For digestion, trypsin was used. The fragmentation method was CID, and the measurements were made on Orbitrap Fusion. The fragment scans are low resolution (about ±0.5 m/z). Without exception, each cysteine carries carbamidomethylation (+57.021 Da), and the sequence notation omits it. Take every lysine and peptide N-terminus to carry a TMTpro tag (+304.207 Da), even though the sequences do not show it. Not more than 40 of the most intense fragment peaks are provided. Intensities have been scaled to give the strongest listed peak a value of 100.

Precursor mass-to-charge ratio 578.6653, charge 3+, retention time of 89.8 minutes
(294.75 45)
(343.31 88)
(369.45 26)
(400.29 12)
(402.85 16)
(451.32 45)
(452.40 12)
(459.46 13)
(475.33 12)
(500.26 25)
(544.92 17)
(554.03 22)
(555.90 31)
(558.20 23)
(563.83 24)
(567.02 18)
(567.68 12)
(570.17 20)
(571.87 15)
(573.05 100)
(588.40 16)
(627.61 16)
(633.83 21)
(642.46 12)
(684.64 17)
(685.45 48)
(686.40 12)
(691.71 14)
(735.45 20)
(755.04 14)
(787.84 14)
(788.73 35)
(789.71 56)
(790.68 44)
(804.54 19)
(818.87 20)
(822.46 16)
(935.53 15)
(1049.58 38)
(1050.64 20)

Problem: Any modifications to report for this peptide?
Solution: None.

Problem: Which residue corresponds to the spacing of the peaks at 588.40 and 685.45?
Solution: For a gap of 97.05, the match is proline (P), with residue mass 97.05.

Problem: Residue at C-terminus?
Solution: That is lysine (K).

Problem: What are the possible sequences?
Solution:
1) AVMESINPHK [99%]

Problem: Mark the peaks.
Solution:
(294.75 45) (y2++)
(343.31 88) (y3++)
(369.45 26) (?)
(400.29 12) (y4++)
(402.85 16) (b5-H2O++)
(451.32 45) (y1)
(452.40 12) (y1 isotope)
(459.46 13) (b6-H2O++)
(475.33 12) (b2)
(500.26 25) (y6++)
(544.92 17) (?)
(554.03 22) (?)
(555.90 31) (?)
(558.20 23) (?)
(563.83 24) (?)
(567.02 18) (?)
(567.68 12) (?)
(570.17 20) (?)
(571.87 15) (?)
(573.05 100) (precursor-H2O+++)
(588.40 16) (y2)
(627.61 16) (?)
(633.83 21) (?)
(642.46 12) (b9++)
(684.64 17) (?)
(685.45 48) (y3)
(686.40 12) (y3 isotope)
(691.71 14) (?)
(735.45 20) (b4)
(755.04 14) (?)
(787.84 14) (?)
(788.73 35) (?)
(789.71 56) (?)
(790.68 44) (?)
(804.54 19) (b5-H2O)
(818.87 20) (?)
(822.46 16) (b5)
(935.53 15) (b6)
(1049.58 38) (b7)
(1050.64 20) (b7 isotope)

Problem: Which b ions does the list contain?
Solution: b2, b4, b5, b6, b7 and b9.

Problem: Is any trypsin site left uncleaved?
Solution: No, none.

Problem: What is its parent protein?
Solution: Elongator complex protein 1 (ELP1, O95163), residues 825 to 834.